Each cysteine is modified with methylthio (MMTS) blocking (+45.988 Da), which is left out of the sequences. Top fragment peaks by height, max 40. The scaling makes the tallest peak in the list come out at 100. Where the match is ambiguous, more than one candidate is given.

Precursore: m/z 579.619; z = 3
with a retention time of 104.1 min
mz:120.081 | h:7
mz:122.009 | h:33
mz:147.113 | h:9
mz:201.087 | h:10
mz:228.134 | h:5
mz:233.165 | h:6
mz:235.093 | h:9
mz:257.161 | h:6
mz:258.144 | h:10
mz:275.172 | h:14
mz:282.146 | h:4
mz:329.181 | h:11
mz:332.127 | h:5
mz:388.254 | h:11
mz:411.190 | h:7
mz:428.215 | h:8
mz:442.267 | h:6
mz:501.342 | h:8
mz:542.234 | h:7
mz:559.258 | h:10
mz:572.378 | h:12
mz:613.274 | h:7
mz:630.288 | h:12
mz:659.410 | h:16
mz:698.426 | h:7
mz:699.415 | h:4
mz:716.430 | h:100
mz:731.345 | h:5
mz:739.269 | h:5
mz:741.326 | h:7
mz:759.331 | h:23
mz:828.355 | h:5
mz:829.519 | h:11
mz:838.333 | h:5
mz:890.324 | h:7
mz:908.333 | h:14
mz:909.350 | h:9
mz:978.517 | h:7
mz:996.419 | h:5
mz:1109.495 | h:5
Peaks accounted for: y1 +K at 147.113 | y2 +Q at 275.172 | y3 +I at 388.254 | y4 +L at 501.342 | y5 +A at 572.378 | y6 +S at 659.410 | y7 +G at 716.430 | y8 +I at 829.519 | y9 +C at 978.517 | b2 +QV at 228.134 | b4 +AE at 428.215 | b5 +M at 559.258 | b6 +A at 630.288 | b7 +E at 759.331 | b8 +C at 908.333 | y2-H2O at 257.161 | y2-NH3 at 258.144 | y7-H2O at 698.426 | b3-NH3 at 282.146 | b4-NH3 at 411.190 | b5-NH3 at 542.234 | b6-NH3 at 613.274 | b7-H2O at 741.326 | b8-H2O at 890.324 | a7 at 731.345 | int AE at 201.087 | int IGSA at 329.181 | int AEM at 332.127
Suggested sequence: QVAEMAECIGSALIQK (secure)
Theoretical neutral mass: 1735.8307 Da
Source protein: Long-chain-fatty-acid--CoA ligase 1 (Acsl1, P18163)
Neutral mass: 1735.835 Da

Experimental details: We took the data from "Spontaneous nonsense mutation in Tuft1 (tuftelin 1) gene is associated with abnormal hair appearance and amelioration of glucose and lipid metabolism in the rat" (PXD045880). Taxon: Rattus norvegicus. Protein digestion was performed with trypsin. These are HCD spectra acquired on Orbitrap Exploris 480.